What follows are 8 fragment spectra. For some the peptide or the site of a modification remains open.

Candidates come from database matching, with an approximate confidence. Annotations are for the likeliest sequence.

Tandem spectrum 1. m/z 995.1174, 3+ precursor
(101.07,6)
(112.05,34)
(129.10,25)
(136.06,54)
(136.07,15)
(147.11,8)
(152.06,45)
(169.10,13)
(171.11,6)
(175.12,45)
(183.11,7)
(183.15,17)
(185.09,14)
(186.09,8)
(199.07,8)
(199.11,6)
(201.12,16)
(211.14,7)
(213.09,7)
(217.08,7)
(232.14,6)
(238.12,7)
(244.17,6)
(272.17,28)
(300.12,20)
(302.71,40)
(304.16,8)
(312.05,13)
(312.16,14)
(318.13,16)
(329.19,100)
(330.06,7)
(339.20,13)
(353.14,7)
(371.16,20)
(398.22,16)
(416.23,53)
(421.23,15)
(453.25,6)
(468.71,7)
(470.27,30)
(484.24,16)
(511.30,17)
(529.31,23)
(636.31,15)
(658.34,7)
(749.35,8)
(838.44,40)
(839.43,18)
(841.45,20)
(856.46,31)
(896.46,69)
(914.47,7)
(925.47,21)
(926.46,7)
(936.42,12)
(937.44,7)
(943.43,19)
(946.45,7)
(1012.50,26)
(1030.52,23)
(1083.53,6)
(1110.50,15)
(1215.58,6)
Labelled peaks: 175.12 y1 +R | 232.14 y2 +G | 329.19 y3 +P | 416.23 y4 +S | 529.31 y5 +L | 658.34 y6 +E | 936.42 y8 +PT[Phospho] | 468.71 y8^2 | 1110.50 y10 +SS | 201.12 b2 +LS | 398.22 y4-H2O | 511.30 y5-H2O | 838.44 y8-H3PO4 | 925.47 y9-H3PO4 | 1012.50 y10-H3PO4 | 1083.53 y11-H3PO4 | 183.11 b2-H2O | 312.16 b3-H2O | 484.24 b5-H2O | 318.13 int(SET) | 339.20 int(PIQ) | 453.25 int(PIQN) | 101.07 Imm-Q
Candidate: LSETASSPIQNGTSEANNASSPT[Phospho]ELSPGR as its M+1 isotope (0.65); else LSETASSPIQNGTSEANNASSPTELS[Phospho]PGR as its M+1 isotope (0.20)
The fragments leave the site open.

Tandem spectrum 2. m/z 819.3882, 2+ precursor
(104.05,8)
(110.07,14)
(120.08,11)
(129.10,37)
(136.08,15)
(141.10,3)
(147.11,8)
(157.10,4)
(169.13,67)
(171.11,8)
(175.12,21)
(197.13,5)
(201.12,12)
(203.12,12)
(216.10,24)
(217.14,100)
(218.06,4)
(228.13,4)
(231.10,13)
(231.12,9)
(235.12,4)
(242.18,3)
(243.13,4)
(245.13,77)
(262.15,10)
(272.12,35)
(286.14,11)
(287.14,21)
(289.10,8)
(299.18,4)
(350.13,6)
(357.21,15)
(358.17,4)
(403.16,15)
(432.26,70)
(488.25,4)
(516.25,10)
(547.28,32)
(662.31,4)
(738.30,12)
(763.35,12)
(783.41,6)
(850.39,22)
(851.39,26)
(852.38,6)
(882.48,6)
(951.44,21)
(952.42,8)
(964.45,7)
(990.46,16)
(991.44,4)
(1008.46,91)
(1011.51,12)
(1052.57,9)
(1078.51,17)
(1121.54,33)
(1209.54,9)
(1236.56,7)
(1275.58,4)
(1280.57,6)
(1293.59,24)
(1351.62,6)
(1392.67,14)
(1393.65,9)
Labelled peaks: 175.12 y1 +R | 262.15 y2 +S | 432.26 y4 +GL | 547.28 y5 +D | 662.31 y6 +D | 763.35 y7 +T | 850.39 y8 +S | 951.44 y9 +T | 1008.46 y10 +G | 1121.54 y11 +I | 1236.56 y12 +D | 1293.59 y13 +G | 1392.67 y14 +V | 245.13 b2 +IM | 516.25 b5 +VGD | 990.46 y10-H2O | 991.44 y10-NH3 | 1275.58 y13-H2O | 217.14 a2 | 488.25 a5 | 129.10 int(VG-CO) | 157.10 int(VG) | 171.11 int(IG) | 201.12 int(LS) | 203.12 int(MV-CO) | 231.12 int(MV) | 272.12 int(VGD) | 286.14 int(GDI) | 403.16 int(MVGD) | 104.05 Imm-M | 851.39 y8 13C
Candidate: IMVGDIGTSTDDGLSR as its M+1 isotope (0.90)

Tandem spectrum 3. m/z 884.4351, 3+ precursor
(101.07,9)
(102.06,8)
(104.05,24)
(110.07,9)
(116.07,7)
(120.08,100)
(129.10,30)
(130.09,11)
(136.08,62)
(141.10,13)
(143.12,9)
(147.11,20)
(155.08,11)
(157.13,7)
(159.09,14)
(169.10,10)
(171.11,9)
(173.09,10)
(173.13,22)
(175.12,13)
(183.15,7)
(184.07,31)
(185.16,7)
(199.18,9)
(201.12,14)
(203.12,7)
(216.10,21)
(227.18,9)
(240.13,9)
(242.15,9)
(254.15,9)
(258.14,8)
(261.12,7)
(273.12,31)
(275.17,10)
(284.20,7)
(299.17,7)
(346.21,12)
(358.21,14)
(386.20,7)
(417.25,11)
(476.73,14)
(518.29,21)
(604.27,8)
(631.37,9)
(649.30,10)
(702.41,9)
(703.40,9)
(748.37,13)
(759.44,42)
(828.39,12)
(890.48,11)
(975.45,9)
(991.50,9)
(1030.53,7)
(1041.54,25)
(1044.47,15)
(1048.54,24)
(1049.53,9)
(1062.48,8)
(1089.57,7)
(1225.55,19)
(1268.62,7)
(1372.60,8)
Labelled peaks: 147.11 y1 +K | 275.17 y3 +GA | 346.21 y4 +A | 417.25 y5 +A | 518.29 y6 +T | 631.37 y7 +I | 702.41 y8 +A | 759.44 y9 +G | 890.48 y10 +M | 1048.54 y12 +GT | 169.10 b2 +AP | 828.39 b8 | 975.45 b9 +F | 1062.48 b10 +S | 1225.55 b11 +Y | 1372.60 b12 +F | 129.10 y1-H2O | 130.09 y1-NH3 | 201.12 y2-NH3 | 258.14 y3-NH3 | 1030.53 y12-H2O | 1044.47 b10-H2O | 141.10 a2 | 155.08 int(TA-H2O) | 173.09 int(TA) | 216.10 int(TN) | 242.15 int(GAI) | 104.05 Imm-M | 120.08 Imm-F | 136.08 Imm-Y
Candidate: APPSTNM[Oxidation]LFSYFMVGTMGAITAAGAK as its M+1 isotope (0.99)

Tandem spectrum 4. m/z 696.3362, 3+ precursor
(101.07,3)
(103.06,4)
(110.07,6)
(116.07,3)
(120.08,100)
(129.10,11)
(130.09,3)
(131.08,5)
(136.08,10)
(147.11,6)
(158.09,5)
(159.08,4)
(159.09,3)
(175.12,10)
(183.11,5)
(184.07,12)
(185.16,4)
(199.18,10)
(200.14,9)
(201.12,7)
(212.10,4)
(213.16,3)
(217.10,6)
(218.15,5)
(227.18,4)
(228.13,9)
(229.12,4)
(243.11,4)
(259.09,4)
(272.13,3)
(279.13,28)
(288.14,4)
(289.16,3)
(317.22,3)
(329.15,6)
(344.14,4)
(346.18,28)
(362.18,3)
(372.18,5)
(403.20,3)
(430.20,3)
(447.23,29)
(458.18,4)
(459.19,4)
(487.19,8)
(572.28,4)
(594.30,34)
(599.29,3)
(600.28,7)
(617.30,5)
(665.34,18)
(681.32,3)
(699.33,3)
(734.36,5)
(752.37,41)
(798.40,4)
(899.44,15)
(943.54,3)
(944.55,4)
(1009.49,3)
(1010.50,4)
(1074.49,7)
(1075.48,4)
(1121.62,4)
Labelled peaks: 175.12 y1 +R | 289.16 y3 +GG | 346.18 y4 +G | 447.23 y5 +T | 594.30 y6 +F | 665.34 y7 +A | 752.37 y8 +S | 899.44 y9 +F | 617.30 b7 | 1074.49 b11 | 158.09 y1-NH3 | 272.13 y3-NH3 | 329.15 y4-NH3 | 430.20 y5-NH3 | 734.36 y8-H2O | 487.19 b6-NH3 | 599.29 b7-H2O | 600.28 b7-NH3 | 131.08 int(SA-CO) | 159.08 int(SA) | 200.14 int(NI-CO) | 201.12 int(LD-CO) | 228.13 int(NI) | 229.12 int(LD) | 243.11 int(GAN) | 344.14 int(LDD) | 120.08 Imm-F
Candidate: GGFGANINLDDLFSAFTGGGR as its M+1 isotope (0.90); else GGFGANIN[Deamidated]LDDLFSAFTGGGR (0.05)
The extra dalton could be deamidation or an isotope peak.

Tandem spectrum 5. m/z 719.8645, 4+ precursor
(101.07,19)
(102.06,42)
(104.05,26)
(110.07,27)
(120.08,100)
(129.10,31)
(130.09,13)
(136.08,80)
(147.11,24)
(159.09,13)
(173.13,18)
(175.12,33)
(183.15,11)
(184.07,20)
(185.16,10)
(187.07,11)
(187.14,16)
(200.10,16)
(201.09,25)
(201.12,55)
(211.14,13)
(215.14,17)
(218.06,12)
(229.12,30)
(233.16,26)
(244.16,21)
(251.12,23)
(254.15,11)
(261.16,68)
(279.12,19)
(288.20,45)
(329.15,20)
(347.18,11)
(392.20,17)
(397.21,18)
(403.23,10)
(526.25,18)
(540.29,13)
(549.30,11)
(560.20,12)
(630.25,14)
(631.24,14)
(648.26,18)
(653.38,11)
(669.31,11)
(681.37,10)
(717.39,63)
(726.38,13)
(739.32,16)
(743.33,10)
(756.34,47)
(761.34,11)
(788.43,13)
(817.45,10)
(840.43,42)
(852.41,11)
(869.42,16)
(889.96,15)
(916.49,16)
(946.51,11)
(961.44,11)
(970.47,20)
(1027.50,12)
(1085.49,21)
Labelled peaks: 147.11 y1 +K | 244.16 y2 +P | 739.32 y6 | 852.41 y7 +L | 726.38 b13^2 | 840.43 b15^2 +LD | 889.96 b16^2 +V | 946.51 b17^2 +L | 129.10 y1-H2O | 130.09 y1-NH3 | 101.07 Imm-Q | 102.06 Imm-E | 104.05 Imm-M | 110.07 Imm-H | 120.08 Imm-F
Candidate: TRPAVFIGNHQTELDVLMLGC[Carbamidomethyl]MFPK as its M+2 isotope (0.90)

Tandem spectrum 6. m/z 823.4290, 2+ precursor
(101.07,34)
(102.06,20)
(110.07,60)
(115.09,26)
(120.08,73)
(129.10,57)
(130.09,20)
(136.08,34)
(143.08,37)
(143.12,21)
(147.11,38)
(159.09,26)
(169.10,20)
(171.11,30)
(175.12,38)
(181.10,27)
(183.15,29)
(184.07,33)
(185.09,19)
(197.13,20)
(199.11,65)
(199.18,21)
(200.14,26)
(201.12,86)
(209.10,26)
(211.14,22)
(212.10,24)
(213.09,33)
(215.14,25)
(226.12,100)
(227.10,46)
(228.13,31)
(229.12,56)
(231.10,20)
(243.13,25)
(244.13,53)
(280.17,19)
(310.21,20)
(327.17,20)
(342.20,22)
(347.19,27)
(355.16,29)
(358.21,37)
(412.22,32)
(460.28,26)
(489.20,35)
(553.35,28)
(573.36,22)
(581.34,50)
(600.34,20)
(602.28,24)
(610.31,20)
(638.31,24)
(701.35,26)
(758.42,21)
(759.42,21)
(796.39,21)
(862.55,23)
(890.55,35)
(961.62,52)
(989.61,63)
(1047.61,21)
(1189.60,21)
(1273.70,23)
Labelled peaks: 147.11 y1 +K | 347.19 y3 +GE[Methyl] | 460.28 y4 +I | 573.36 y5 +I | 1047.61 y9 | 1273.70 y11 +PE | 143.08 b2 +AA | 244.13 b3 +T | 129.10 y1-H2O | 130.09 y1-NH3 | 226.12 b3-H2O | 355.16 b4-H2O | 115.09 a2 | 489.20 int(PEFD) | 701.35 int(PEFDIV) | 102.06 Imm-E | 120.08 Imm-F
Candidate: AATEPEFDIVIIGE[Methyl]K (0.90)

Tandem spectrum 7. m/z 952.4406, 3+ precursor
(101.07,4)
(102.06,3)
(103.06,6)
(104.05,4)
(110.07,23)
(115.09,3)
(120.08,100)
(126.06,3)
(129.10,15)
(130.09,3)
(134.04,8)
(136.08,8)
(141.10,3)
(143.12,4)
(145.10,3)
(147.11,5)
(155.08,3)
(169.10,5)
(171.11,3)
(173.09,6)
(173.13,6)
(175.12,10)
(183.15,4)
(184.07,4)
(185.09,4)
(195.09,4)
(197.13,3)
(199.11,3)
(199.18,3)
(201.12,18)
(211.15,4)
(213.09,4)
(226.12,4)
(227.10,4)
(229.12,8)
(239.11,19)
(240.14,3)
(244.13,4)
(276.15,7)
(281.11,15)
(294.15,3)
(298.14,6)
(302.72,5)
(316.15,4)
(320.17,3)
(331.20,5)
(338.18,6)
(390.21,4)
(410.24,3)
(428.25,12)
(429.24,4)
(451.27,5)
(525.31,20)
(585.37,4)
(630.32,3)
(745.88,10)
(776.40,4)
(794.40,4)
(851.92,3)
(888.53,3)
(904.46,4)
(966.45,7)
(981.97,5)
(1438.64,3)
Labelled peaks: 147.11 y1 +K | 331.20 y3 +PS | 428.25 y4 +P | 525.31 y5 +P | 239.11 b2 +HT | 338.18 b3 +V | 451.27 b4 +I | 794.40 b7 +LDD | 129.10 y1-H2O | 130.09 y1-NH3 | 410.24 y4-H2O | 745.88 y15-H3PO4^2 | 851.92 y17-H3PO4^2 | 981.97 y19-H3PO4^2 | 320.17 b3-H2O | 776.40 b7-H2O | 226.12 int(PAG) | 102.06 Imm-E | 104.05 Imm-M | 110.07 Imm-H | 136.08 Imm-Y
Candidate: HTVILDDPYPDPAGMREPSAS[Phospho]PPPSK as its M+1 isotope (0.75); else HTVILDDPYPDPAGMREPS[Phospho]ASPPPSK as its M+1 isotope (0.15)
The fragments leave the site open.

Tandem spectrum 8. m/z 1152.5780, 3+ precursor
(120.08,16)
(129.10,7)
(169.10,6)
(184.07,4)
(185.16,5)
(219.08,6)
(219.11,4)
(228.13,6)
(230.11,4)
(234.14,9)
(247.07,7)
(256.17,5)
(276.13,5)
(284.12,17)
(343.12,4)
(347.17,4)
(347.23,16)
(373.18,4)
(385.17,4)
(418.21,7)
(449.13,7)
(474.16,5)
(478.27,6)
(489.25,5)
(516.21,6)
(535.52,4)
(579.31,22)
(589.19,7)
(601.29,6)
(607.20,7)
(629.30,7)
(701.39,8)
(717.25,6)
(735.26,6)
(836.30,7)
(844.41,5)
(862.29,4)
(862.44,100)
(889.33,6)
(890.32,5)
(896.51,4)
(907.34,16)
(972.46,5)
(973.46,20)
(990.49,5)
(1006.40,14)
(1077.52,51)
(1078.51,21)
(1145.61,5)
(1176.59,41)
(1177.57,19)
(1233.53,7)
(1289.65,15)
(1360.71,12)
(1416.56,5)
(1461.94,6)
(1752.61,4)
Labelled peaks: 234.14 y2 +SK | 347.23 y3 +L | 478.27 y4 +M | 579.31 y5 +T | 862.44 y8 +PAD | 990.49 y9 +Q | 1077.52 y10 +S | 1176.59 y11 +V | 1289.65 y12 +I | 1360.71 y13 +A | 129.10 y1-H2O | 973.46 y9-NH3 | 169.10 int(PA) | 219.11 int(FA) | 228.13 int(NL) | 230.11 int(QT) | 256.17 int(AAI) | 276.13 int(AGF) | 284.12 int(PAD) | 347.17 int(AGFA) | 385.17 int(PADT) | 516.21 int(PADTM) | 120.08 Imm-F
Candidate: DM[Oxidation]SDSAQTAVNLGSGLIAGFAAAIVSQPADTMLSK as its M+2 isotope (0.80); else DM[Oxidation]SDSAQTAVN[Deamidated]LGSGLIAGFAAAIVSQPADTMLSK as its M+1 isotope (0.05)
The extra dalton could be deamidation or an isotope peak.

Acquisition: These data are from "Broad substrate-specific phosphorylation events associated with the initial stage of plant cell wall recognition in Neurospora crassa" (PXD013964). The sample under study is from Neurospora crassa. For digestion, trypsin was used. Instrument used: Q Exactive.